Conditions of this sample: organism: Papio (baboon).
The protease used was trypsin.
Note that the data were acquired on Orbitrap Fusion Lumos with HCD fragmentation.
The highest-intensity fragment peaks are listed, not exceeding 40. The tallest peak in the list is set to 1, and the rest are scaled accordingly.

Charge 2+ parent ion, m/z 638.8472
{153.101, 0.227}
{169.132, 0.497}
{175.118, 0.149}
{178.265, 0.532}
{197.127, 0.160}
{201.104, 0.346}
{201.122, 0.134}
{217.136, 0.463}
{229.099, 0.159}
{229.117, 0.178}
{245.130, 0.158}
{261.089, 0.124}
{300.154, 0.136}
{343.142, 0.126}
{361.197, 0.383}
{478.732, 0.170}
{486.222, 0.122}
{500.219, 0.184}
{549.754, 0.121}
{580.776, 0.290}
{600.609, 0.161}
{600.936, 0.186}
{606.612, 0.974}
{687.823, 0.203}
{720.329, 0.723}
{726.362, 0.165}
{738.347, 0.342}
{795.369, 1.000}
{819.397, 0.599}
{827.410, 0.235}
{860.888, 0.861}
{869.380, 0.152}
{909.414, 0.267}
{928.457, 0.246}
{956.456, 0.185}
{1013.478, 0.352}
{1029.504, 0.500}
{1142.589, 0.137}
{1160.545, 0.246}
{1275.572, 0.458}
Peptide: VEQEALLTAFR, probability 90%
PTMs: none | Chemical formula: C57H93N15O18 | Calculated mass: 1275.6823 Da | Mass error: -1.9 ppm | From protein: Ataxin-10 (ATXN10, A0A096NKR4) | Location: 123-133 | Observed mass: 1275.680 Da | Order taken from the database: V1-E2, Q3-E4, A5-F10
Ions assigned: [(175.118, "y1"), (201.122, "a2"), (229.117, "b2"), (486.222, "b4")]
Probably co-isolated: VPMNTVDFGHVTEEWR [z=3] - b2 197.127, y2 361.197, y5 720.329, y6 819.397, y7 956.456, y8 1013.478, y9 1160.545, y10 1275.572